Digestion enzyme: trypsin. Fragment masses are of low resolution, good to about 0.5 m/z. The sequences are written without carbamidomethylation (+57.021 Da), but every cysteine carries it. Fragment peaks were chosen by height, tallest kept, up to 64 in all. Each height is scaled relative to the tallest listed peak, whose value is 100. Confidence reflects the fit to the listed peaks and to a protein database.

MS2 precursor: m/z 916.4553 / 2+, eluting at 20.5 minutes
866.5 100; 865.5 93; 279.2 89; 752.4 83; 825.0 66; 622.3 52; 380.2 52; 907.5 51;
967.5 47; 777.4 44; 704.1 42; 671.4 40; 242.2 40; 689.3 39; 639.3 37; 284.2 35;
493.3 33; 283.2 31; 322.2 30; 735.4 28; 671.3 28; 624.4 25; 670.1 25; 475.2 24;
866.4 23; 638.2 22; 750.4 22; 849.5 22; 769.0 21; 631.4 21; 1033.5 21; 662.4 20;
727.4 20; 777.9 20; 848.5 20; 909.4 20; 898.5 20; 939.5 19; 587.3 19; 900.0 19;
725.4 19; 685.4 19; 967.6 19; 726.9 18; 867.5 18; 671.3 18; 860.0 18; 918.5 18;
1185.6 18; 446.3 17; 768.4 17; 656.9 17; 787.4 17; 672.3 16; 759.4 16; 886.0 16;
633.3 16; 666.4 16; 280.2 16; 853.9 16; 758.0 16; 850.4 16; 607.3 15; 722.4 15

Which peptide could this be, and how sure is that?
{"QLPANDLITNSGDLTIM(+15.99)": "98%"}

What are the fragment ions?
242.2 -> b2, 279.2 -> y2, 322.2 -> b3-NH3, 380.2 -> y3, 493.3 -> y4, 622.3 -> b6-NH3, 639.3 -> b6, 735.4 -> b7-NH3, 752.4 -> y7 or b7, 848.5 -> b8-NH3, 865.5 -> b8, 866.5 -> y8, 867.5 -> y8+i, 907.5 -> precursor-H2O(2+), 967.5 -> y9

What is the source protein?
Tricalbin-1 (TCB1, Q12466), residues 981 to 997.

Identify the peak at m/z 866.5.
m/z 866.5 is assigned as y8, that is, the last 8 residues (NSGDLTIM), charge 1+.

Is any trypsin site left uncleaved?
No, none.

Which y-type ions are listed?
y2, y3, y4, y8 and y9.